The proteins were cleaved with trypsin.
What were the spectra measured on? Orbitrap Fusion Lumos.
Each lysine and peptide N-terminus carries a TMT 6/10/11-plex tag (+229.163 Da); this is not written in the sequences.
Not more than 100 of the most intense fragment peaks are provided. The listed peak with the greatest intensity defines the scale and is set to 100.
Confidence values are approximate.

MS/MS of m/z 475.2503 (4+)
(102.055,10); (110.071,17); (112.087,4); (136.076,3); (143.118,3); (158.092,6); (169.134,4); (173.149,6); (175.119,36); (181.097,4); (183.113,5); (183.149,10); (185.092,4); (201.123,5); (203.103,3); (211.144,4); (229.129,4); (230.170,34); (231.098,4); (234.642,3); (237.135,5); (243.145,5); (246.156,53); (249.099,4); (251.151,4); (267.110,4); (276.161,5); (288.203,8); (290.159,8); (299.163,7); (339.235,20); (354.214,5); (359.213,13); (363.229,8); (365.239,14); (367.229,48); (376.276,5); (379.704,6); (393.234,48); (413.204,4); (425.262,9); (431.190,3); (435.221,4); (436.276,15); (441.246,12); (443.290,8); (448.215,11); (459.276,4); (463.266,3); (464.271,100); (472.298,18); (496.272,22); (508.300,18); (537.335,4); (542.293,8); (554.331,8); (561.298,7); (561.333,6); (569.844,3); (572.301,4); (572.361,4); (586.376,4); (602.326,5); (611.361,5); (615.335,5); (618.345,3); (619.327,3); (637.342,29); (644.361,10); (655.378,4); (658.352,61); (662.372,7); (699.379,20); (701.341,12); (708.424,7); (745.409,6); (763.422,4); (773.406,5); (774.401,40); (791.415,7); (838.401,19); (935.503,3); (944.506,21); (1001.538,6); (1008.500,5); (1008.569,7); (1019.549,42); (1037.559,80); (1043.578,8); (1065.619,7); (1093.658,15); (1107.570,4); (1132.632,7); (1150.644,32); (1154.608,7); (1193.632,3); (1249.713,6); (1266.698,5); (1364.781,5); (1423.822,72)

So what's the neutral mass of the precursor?
The neutral mass is 1896.972 Da, from (m/z − 1.00728) × 4.

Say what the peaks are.
102.055 is immonium E, 110.071 is immonium H, 112.087 is immonium R-17, 136.076 is immonium Y, 158.092 is y1-17, 175.119 is y1, 230.170 is cleaved tag, 288.203 is y2, 365.239 is a1, 393.234 is b1, 425.262 is y3, 436.276 is a2, 464.271 is b2, 508.300 is y4-64, 572.301 is y4, 637.342 is y5-64, 644.361 is b4-18, 662.372 is b4, 701.341 is y5, 763.422 is a5, 773.406 is b5-18, 774.401 is y6-64, 791.415 is b5, 838.401 is y6, 944.506 is y8-64, 1008.500 is y8, 1043.578 is y9-64, 1107.570 is y9

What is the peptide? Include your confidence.
YAPTEVGLHEM(ox)HIR - high, 99%

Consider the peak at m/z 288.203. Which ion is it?
m/z 288.203, ion y2, the last 2 residues (IR), charge 1+.

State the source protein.
Filamin B (FLNB, A0A8C0PEU4), residues 1819 to 1832.

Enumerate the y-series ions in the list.
y1, y2, y3, y4, y5, y6, y8 and y9.